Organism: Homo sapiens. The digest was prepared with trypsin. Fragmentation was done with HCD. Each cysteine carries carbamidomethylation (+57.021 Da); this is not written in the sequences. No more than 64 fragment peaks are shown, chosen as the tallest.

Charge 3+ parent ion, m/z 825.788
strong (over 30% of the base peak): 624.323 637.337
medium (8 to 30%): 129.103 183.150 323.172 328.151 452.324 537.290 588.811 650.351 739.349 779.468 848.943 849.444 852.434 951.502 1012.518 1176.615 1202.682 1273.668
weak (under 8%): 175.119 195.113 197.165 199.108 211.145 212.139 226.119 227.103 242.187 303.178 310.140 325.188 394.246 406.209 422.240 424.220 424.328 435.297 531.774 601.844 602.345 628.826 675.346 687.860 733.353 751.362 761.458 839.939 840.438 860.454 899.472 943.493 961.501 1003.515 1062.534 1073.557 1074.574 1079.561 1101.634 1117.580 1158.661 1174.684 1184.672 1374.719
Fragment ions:
y1 +R	175.12
y2 +Q	303.18
y4 +PH	537.29
y5 +S	624.32
y6 +D	739.35
y7 +L	852.43
y8 +V	951.50
y9 +Q	1079.56
y10 +P	1176.62
y10++	588.81
y11 +P	1273.67
y11++	637.34
y12 +T	1374.72
y12++	687.86
y15++ +PPQ	848.94
y16++ +T	899.47
y18++ +PE	1012.52
y20++ +PI	1117.58
b2 +KI	242.19
b4 +PI	452.32
b7 +PET	779.47
b10 +PPQ	1101.63
b11 +T	1202.68
b11++	601.84
y9-NH3	1062.53
y9-NH3++	531.77
y11-NH3++	628.83
y15-H2O++	839.94
y15-NH3++	840.44
y18-H2O++	1003.52
b4-NH3	435.30
b7-H2O	761.46
b11-H2O	1184.67
a4	424.33
a11	1174.68
internal IP-CO	183.15
internal PP	195.11
internal TP	199.11
internal IP	211.15
internal PQ	226.12
internal PE	227.10
internal PET-H2O	310.14
internal PPQ	323.17
internal PQV	325.19
internal PET	328.15
internal PPQV	422.24
internal TPPQ	424.22
internal PPQVLD	650.35
b11++ M+1	602.35
y15++ M+1	849.44
Top candidate: KIPIPETPPQTPPQVLDSPHQR
Probability correct: 99%
Theoretical neutral mass: 2474.3282 Da
Source protein: Connector enhancer of kinase suppressor of ras 1 (CNKSR1, Q969H4)
Protein positions: 283-304
Organism: Homo sapiens
Residues the ladder does not order: K1-I2, P3-I4, P5-E6, P8-Q10, P19-H20